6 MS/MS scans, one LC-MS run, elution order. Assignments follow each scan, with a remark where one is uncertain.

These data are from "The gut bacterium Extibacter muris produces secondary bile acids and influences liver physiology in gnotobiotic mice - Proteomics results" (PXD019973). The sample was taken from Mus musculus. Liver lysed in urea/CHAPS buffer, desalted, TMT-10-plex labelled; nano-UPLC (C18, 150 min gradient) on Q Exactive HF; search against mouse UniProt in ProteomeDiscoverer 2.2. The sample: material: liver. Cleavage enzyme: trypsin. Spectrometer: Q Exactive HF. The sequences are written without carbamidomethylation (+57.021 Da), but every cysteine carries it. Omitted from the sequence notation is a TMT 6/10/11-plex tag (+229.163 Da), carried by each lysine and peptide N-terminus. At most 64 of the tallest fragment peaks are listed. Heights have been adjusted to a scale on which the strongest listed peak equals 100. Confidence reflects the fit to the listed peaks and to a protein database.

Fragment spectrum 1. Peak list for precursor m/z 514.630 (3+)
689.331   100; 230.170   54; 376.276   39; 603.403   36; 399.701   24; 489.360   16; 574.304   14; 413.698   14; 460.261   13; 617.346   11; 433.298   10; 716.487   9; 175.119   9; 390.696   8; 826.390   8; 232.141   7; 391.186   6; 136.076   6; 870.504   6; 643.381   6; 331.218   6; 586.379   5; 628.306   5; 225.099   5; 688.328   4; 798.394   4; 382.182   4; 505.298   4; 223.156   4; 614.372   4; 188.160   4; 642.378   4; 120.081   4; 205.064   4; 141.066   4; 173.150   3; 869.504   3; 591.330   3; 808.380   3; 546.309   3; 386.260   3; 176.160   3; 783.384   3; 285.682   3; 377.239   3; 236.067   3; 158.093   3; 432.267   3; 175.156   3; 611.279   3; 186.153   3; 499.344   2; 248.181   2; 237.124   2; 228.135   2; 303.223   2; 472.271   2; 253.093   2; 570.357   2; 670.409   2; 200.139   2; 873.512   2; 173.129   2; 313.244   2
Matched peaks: {"376.276": "y1", "489.360": "y2", "603.403": "y3", "716.487": "y4", "331.218": "b1", "460.261": "b2", "574.304": "b3", "689.331": "b4", "826.390": "b5", "413.698": "b5 2+", "586.379": "y3-NH3", "808.380": "b5-H2O", "303.223": "a1", "432.267": "a2", "546.309": "a3", "798.394": "a5", "200.139": "IN-CO internal", "225.099": "DH-CO internal", "228.135": "IN internal", "253.093": "DH internal", "230.170": "intact tag"}
ID: TENDHINLK (99%)
Residues whose order the peaks leave open: none

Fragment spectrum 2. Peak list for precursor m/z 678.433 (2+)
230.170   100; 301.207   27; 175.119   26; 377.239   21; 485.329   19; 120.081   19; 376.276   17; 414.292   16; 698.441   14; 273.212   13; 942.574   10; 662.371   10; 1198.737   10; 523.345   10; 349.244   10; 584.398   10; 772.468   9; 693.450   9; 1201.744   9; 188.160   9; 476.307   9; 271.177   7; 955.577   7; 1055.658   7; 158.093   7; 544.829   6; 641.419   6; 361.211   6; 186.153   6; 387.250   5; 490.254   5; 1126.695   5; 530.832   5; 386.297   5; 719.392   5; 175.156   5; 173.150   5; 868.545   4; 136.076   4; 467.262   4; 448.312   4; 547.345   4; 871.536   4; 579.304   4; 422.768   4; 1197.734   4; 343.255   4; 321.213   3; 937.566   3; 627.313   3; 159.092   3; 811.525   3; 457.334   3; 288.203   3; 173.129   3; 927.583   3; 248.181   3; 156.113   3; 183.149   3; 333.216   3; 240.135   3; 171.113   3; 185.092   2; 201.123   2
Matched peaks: {"175.119": "y1", "288.203": "y2", "772.468": "y8", "871.536": "y9", "942.574": "y10", "1055.658": "y11", "301.207": "b1", "414.292": "b2", "485.329": "b3", "584.398": "b4", "641.419": "b5", "698.441": "b6", "811.525": "b7", "868.545": "b8", "955.577": "b9", "158.093": "y1-NH3", "271.177": "y2-NH3", "937.566": "b9-H2O", "273.212": "a1", "386.297": "a2", "457.334": "a3", "927.583": "a9", "230.170": "intact tag"}
ID: ALAVGGLGSIIR (99%)
Residues whose order the peaks leave open: none
Likely also present: FVADGIFK/2 at m/z 677.91, with y1 376.276, b2 476.307, y2 523.345, b3 547.345, b4 662.371, y4 693.450, b5 719.392

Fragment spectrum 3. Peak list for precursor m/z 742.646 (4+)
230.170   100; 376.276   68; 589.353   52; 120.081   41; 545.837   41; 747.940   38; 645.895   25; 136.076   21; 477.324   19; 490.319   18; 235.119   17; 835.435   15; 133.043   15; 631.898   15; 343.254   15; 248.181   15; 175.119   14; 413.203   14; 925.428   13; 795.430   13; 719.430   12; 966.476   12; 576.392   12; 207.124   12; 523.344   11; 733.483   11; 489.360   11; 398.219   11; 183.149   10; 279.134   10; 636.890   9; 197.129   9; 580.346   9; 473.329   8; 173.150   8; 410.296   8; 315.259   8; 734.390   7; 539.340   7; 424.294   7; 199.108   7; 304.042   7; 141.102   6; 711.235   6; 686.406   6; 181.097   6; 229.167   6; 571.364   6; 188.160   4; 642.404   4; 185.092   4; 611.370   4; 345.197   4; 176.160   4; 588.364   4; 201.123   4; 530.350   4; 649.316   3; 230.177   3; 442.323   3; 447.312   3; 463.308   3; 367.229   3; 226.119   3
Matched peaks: {"376.276": "y1", "490.319": "y2", "734.390": "y4", "835.435": "y5", "966.476": "y6", "424.294": "b3 2+", "545.837": "b5 2+", "589.353": "b6 2+", "645.895": "b7 2+", "719.430": "b8 2+", "747.940": "b9 2+", "580.346": "b6-H2O 2+", "636.890": "b7-H2O 2+", "201.123": "SI internal", "207.124": "PH-CO internal", "235.119": "PH internal", "120.081": "imm(F)", "133.043": "imm(C(cam))", "230.170": "intact tag"}
ID: KFIQDSIFGLCPHMTEDNK (99%)
Residues whose order the peaks leave open: K1-I3, Q4-D5, L10-H13, E16-D17

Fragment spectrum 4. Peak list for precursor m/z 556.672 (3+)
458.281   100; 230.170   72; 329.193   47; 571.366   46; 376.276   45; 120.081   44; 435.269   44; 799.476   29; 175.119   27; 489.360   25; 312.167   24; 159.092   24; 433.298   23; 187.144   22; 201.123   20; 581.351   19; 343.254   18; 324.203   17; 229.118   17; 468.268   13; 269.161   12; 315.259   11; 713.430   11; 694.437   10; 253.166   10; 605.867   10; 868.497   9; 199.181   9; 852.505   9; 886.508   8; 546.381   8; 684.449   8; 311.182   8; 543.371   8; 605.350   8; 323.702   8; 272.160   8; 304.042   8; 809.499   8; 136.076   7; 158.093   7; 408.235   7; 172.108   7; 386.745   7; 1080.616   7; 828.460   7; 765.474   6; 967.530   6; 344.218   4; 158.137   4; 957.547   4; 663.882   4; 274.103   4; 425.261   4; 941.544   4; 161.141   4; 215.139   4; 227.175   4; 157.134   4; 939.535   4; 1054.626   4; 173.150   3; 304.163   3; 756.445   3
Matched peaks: {"175.119": "y1", "329.193": "y3", "435.269": "y8 2+", "605.867": "y11 2+", "343.254": "b1", "458.281": "b2", "571.366": "b3", "684.449": "b4", "799.476": "b5", "886.508": "b6", "957.547": "b7", "158.093": "y1-NH3", "311.182": "y3-H2O", "312.167": "y3-NH3", "468.268": "y4-NH3", "581.351": "y5-NH3", "694.437": "y6-NH3", "765.474": "y7-NH3", "852.505": "y8-NH3", "967.530": "y9-NH3", "1080.616": "y10-NH3", "868.497": "b6-H2O", "939.535": "b7-H2O", "315.259": "a1", "543.371": "a3", "199.181": "IL-CO internal", "201.123": "DI-CO internal", "227.175": "IL internal", "229.118": "DI internal", "272.160": "SAL internal", "274.103": "DSA internal", "230.170": "intact tag"}
ID: IDILDSALLRPGR (99%)
Residues whose order the peaks leave open: L8-R10, P11-G12

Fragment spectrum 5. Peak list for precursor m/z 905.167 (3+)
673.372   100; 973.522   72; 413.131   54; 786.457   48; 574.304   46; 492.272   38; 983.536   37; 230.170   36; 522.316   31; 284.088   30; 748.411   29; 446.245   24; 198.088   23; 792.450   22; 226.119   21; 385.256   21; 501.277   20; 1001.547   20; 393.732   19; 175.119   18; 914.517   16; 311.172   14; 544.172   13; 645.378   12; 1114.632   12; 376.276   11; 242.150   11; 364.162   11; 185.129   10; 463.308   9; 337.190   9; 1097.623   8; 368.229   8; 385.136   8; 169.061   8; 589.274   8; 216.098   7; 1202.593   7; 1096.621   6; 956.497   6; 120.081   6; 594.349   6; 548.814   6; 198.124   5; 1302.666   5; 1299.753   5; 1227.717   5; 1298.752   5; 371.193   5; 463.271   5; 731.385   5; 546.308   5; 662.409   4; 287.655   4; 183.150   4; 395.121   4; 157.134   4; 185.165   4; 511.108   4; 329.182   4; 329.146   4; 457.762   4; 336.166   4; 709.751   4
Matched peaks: none
ID: unassigned

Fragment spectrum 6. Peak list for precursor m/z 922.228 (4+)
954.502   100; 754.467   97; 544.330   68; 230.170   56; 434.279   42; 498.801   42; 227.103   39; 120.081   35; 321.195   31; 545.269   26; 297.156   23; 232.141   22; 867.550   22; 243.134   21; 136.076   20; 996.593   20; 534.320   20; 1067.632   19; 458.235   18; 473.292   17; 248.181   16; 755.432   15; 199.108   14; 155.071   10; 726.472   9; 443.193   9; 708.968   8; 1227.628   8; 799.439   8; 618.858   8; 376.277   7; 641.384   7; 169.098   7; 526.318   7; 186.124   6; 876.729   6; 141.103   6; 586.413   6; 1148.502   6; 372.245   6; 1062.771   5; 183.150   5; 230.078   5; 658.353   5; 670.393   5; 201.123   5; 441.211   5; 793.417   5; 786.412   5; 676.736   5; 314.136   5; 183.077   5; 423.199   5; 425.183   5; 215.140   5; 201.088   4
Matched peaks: {"232.141": "y2", "458.235": "y4", "545.269": "y5", "658.353": "y6", "786.412": "y7", "954.502": "y9", "1227.628": "y12", "372.245": "b2", "473.292": "b3", "544.330": "b4", "641.384": "b5", "754.467": "b6", "867.550": "b7", "996.593": "b8", "1067.632": "b9", "441.211": "y4-NH3", "526.318": "b4-H2O", "726.472": "a6", "141.103": "AP-CO internal", "169.098": "AP internal", "183.077": "EA-H2O internal", "199.108": "PE-CO internal", "201.088": "EA internal", "201.123": "LS internal", "215.140": "LE-CO internal", "227.103": "PE internal", "230.078": "DN internal", "243.134": "LE internal", "297.156": "PAQ internal", "314.136": "SPE internal", "120.081": "imm(F)", "230.170": "intact tag"}
ID: AATAPLLEAVDNLSAFASNPEFSSVPAQISPEGR (90%)
Residues whose order the peaks leave open: A1-A2, V10-F22, S23-V25, P26-A27, P31-E32, G33-R34